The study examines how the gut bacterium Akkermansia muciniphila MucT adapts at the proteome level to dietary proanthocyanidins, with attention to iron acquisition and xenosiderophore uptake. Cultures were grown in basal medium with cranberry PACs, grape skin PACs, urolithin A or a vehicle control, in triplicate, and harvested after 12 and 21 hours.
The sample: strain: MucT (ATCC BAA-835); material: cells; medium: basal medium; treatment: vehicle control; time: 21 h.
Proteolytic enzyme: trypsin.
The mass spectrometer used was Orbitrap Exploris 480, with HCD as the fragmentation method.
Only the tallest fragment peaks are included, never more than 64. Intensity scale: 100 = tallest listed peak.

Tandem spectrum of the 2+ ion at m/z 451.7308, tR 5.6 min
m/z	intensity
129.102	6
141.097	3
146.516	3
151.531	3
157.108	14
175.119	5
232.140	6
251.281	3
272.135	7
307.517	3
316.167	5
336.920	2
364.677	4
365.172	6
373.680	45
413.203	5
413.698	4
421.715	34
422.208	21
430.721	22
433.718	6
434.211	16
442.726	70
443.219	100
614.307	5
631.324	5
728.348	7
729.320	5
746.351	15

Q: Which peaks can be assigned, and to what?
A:
  175.119 y1 +R
  232.140 y2 +G
  631.324 y5 +NRE
  316.167 y5++
  746.351 y6 +D
  373.680 y6++
  272.135 b2 +RD
  728.348 b6
  364.677 b6++
  157.108 y1-H2O
  729.320 y6-NH3
  442.726 precursor-H2O++
  443.219 precursor-NH3++

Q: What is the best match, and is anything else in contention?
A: RDNREGR (fairly confident)

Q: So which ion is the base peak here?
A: m/z 443.219 = precursor-NH3++; the whole peptide after loss of ammonia.